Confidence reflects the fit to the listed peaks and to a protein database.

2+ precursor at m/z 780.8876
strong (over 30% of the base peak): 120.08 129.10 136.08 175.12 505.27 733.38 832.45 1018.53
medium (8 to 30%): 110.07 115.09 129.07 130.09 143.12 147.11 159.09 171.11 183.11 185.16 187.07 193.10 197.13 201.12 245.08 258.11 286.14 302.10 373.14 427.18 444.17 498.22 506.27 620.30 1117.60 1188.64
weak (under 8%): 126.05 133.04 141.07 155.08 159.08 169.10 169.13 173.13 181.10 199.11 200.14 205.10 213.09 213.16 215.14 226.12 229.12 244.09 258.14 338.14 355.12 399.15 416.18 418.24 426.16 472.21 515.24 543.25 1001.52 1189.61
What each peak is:
  129.07 b2
  143.12 internal AV-CO
  159.08 internal GE-CO
  159.09 imm W
  171.11 internal AV
  175.12 y1
  185.16 internal VL-CO
  187.07 internal GE
  201.12 internal LD-CO
  213.16 internal VL
  229.12 internal LD
  245.08 internal ED
  258.11 b3
  286.14 internal DAV
  302.10 internal GED
  355.12 b4-H2O
  373.14 b4
  416.18 a5
  418.24 y4
  426.16 b5-H2O
  444.17 b5
  505.27 y5
  515.24 a6
  543.25 b6
  620.30 y6
  733.38 y7
  832.45 y8
  1001.52 y9-NH3
  1018.53 y9
  1117.60 y10
  1188.64 y11
Assignment: AGEDAVWVLDSGSVR
Match confidence: 0.99
Modifications: none; Precursor error: +1.7 ppm; Share of listed intensity explained: 60%; Backbone bonds with an ion: 11 of 14; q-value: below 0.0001; Precursor neutral mass: 1559.761 Da

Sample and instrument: Taxonomy: Homo sapiens. Recorded for this sample: strain: UM-UC-3; material: cultured cells; genotype: empty vector control; health: urothelial carcinoma; medium: DMEM GlutaMAX with 10% fetal calf serum. Protein cleavage by trypsin. The instrument in this experiment was Q Exactive; ions were fragmented by HCD.